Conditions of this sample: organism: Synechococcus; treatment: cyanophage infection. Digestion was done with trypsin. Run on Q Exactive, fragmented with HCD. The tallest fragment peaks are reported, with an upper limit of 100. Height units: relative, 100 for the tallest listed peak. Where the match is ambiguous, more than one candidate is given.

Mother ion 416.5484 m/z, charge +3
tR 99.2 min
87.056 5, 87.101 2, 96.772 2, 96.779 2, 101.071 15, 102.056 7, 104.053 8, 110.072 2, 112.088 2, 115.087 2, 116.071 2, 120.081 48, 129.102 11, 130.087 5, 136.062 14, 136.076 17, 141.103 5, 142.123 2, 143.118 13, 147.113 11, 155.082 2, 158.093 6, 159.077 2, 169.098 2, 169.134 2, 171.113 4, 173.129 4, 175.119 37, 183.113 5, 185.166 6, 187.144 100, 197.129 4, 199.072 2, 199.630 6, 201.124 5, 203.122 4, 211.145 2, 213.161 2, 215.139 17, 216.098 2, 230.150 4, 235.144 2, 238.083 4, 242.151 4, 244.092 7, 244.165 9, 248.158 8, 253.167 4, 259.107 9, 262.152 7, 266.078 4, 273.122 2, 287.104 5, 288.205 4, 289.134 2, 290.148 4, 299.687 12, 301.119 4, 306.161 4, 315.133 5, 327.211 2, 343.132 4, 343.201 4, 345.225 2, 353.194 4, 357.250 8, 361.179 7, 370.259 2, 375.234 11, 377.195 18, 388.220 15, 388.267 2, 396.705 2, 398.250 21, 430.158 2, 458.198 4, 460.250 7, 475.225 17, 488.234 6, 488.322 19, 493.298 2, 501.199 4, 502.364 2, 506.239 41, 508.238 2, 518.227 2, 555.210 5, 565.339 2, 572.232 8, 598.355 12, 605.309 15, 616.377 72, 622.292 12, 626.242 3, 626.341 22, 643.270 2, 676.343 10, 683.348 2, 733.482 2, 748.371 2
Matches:
- [+57.0215]-LRAPMFNADR (leaning)
Measured neutral mass: 1246.623 Da
Matched peaks:
| m/z | ion |
|---|---|
| 175.119 | y1 |
| 290.148 | y2 |
| 361.179 | y3 |
| 475.225 | y4 |
| 622.292 | y5 |
| 171.113 | b1 |
| 327.211 | b2 |
| 398.250 | b3 |
| 199.630 | b3²⁺ |
| 248.158 | b4²⁺ |
| 626.341 | b5 |
| 158.093 | y1-NH3 |
| 273.122 | y2-NH3 |
| 458.198 | y4-NH3 |
| 143.118 | a1 |
| 370.259 | a3 |
| 87.056 | imm(N) |
| 104.053 | imm(M) |
| 112.088 | imm(R-NH3) |
| 120.081 | imm(F) |